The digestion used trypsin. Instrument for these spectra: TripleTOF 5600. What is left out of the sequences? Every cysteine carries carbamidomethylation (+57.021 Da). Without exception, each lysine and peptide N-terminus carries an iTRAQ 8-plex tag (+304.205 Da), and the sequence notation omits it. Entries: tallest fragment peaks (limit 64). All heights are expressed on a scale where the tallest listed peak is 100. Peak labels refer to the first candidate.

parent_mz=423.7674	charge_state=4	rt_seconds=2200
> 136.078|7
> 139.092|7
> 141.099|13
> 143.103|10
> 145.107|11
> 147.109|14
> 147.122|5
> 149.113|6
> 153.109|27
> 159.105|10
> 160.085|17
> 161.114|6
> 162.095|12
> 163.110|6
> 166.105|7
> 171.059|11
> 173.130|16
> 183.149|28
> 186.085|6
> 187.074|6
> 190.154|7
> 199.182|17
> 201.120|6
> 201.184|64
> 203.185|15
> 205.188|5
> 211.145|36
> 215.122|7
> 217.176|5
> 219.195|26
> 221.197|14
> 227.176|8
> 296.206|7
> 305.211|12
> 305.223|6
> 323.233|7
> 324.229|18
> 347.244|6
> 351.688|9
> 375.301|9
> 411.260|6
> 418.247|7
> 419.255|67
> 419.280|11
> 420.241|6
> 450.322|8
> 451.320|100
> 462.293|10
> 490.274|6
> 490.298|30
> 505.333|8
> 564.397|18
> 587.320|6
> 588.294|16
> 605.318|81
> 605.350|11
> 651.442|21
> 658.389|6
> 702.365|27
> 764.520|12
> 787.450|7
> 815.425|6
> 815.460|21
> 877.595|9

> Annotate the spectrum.
451.320	y1
564.397	y2
651.442	y3
764.520	y4
877.595	y5
419.255	b1
490.298	b2
605.318	b3
702.365	b4
815.460	b5
587.320	b3-H2O
588.294	b3-NH3
462.293	a2
183.149	internal PI-CO
199.182	internal IL-CO
211.145	internal PI
227.176	internal IL
324.229	internal PIL
305.211	tag ion

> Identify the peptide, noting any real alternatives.
NADPILISLK
Assignment confidence: 99%
Could also be: none

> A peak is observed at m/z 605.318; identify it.
The peak at m/z 605.318 comes from b3, that is, the first 3 residues (NAD), charge 1+.

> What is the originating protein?
Coronin-1C (Coro1c, Q9WUM4), residues 382 to 391.

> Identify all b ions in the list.
b1, b2, b3, b4 and b5.